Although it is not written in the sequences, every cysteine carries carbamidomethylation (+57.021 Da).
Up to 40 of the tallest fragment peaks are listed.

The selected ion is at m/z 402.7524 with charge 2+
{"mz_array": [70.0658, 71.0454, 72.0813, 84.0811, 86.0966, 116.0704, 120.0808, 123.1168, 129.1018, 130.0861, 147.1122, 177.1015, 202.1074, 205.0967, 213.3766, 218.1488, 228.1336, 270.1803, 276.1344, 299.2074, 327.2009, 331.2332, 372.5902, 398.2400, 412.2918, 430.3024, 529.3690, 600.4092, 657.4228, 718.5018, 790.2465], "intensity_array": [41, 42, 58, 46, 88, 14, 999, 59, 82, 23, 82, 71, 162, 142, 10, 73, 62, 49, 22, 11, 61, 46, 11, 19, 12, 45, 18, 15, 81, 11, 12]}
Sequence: FGAVVIAK (0.99)
PTMs: none
Formula: C39H65N9O9
Monoisotopic mass: 803.4905 Da
Share of listed intensity explained: 84%
Cleavages seen: 7 of 7
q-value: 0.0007
Taxon: Homo sapiens
Order not fixed by the main ion series: none
Fragment matches: {"imm. V": 72.08, "imm. K-NH3": 84.08, "imm. L/I": 86.10, "imm. F": 120.08, "y(1)-H2O": 129.10, "y(1)-NH3": 130.09, "y(1)": 147.11, "a(2)": 177.10, "b(2)": 205.10, "y(2)": 218.15, "int. GAV": 228.13, "int. AVV": 270.18, "b(3)": 276.13, "int. GAVV": 327.20, "y(3)": 331.23, "y(4)-H2O": 412.29, "y(4)": 430.30, "y(5)": 529.37, "y(6)": 600.41, "y(7)": 657.42}

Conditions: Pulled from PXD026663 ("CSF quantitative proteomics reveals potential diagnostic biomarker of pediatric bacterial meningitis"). Sample organism: Homo sapiens. Sample details: material: cerebrospinal fluid. The proteins underwent trypsin digestion. MS/MS acquired on Q Exactive. Fragment m/z values are singly charged equivalents where a charge could be assigned, and as recorded otherwise.